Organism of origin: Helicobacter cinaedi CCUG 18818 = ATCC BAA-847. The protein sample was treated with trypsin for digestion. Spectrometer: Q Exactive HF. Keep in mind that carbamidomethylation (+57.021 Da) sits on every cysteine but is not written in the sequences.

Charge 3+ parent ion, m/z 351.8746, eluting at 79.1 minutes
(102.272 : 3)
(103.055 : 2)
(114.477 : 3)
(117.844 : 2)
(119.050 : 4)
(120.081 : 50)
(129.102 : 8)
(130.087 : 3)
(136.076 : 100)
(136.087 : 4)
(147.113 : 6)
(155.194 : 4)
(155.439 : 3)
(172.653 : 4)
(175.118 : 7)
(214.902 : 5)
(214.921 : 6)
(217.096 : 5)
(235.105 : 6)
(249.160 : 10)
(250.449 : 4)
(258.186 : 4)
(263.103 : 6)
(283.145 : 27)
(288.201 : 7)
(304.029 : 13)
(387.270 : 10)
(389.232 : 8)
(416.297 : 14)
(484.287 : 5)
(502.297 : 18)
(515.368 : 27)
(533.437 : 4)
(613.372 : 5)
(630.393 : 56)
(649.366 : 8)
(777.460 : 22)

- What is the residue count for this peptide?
  Length: 8 residues.

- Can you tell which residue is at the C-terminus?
  Residue: lysine (K).

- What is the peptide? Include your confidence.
  - LYFDVLRK (confident, 99%)

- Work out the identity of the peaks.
  y1+ +K: 147.113
y3+ +LR: 416.297
y4+ +V: 515.368
y4++: 258.186
y5+ +D: 630.393
y6+ +F: 777.460
y6++: 389.232
y1-H2O+: 129.102
y1-NH3+: 130.087
a2+: 249.160
internal FD-CO: 235.105
internal FD: 263.103
internal DVLR: 484.287
F immonium: 120.081
Y immonium: 136.076

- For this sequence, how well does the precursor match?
  The theoretical m/z is 351.8746, which gives an error of +0.1 ppm.

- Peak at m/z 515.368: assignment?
  Identity of m/z 515.368: y4+ - the last 4 residues (VLRK), charge 1+.